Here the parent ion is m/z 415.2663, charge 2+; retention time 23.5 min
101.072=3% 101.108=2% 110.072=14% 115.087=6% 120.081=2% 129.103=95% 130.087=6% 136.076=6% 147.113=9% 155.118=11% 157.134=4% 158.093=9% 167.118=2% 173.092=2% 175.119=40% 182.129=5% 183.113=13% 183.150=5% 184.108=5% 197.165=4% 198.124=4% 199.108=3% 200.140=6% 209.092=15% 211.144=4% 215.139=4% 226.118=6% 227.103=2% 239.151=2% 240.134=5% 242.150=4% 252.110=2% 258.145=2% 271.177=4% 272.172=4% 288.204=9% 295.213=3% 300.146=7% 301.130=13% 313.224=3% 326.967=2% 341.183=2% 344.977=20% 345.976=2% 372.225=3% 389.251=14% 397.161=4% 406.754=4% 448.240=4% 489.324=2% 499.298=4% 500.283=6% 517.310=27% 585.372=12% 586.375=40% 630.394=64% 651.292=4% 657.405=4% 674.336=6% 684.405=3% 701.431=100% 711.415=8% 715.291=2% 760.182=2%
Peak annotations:
y1 +R: 175.119
y2 +L: 288.204
y3 +T: 389.251
y4 +Q: 517.310
y5 +L: 630.394
y6 +A: 701.431
b2 +KA: 200.140
b3 +L: 313.224
y1-NH3: 158.093
y2-NH3: 271.177
y3-NH3: 372.225
y4-H2O: 499.298
y4-NH3: 500.283
y6-NH3: 684.405
b2-H2O: 182.129
b2-NH3: 183.113
b3-H2O: 295.213
a1: 101.108
precursor-NH3(2+): 406.754
internal-TL: 215.139
internal-LQ: 242.150
immonium Q: 101.072
Sequences that fit:
1) KALQTLR	very high
PTMs: none
Monoisotopic mass: 828.5181 Da
Intensity explained: 48%
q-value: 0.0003
Protein: Solute carrier family 2, facilitated glucose transporter member 5 (SLC2A5, P22732)
Measured neutral mass: 828.518 Da

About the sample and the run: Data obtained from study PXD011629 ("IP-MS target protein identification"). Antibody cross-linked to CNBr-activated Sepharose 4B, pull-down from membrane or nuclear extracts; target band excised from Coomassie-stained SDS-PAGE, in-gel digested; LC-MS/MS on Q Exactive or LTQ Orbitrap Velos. The sample: material: SDS-PAGE gel band of immunoprecipitate; treatment: immunoprecipitation with monoclonal antibody; extract: antibody pull-down, in-gel digest. Enzyme: trypsin. Tandem mass spectra were obtained by HCD.